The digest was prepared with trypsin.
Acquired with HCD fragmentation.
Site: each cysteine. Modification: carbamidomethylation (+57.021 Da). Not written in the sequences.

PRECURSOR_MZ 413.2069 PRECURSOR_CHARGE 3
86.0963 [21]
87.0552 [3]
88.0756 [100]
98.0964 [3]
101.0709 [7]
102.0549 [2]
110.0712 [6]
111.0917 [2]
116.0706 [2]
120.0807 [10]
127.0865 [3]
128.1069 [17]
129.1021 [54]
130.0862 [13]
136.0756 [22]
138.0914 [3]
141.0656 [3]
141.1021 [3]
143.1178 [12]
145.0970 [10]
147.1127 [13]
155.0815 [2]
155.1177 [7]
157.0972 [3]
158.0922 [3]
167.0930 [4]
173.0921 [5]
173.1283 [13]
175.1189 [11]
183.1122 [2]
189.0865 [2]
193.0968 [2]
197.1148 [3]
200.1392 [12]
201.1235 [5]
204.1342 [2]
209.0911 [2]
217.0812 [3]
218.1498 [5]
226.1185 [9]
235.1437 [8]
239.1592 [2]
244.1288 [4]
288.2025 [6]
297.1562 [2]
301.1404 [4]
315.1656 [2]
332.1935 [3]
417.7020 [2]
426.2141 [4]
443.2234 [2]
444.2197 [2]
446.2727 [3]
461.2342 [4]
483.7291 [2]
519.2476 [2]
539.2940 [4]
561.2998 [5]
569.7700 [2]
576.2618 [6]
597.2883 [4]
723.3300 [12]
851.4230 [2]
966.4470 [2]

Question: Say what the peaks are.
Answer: y1+ 147.11 | y2+ 218.15 | y3+ 332.19 | y4+ 461.23 | y5+ 576.26 | y6+ 723.33 | y7+ 851.42 | y7++ 426.21 | y8+ 966.45 | y8++ 483.73 | y9++ 519.25 | y10++ 569.77 | b2+ 201.12 | y1-H2O+ 129.10 | y1-NH3+ 130.09 | y2-H2O+ 200.14 | y3-NH3+ 315.17 | y4-H2O+ 443.22 | y7-NH3++ 417.70 | b2-H2O+ 183.11 | a2+ 173.13 | imm. N 87.06 | imm. E 102.05 | imm. F 120.08

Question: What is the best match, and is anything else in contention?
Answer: {"VTADKFDENAK": 0.99}

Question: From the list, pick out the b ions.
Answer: b2.

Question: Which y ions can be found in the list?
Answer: y1, y2, y3, y4, y5, y6, y7, y8, y9 and y10.

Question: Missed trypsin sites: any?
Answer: The number of missed sites is 1: after K5.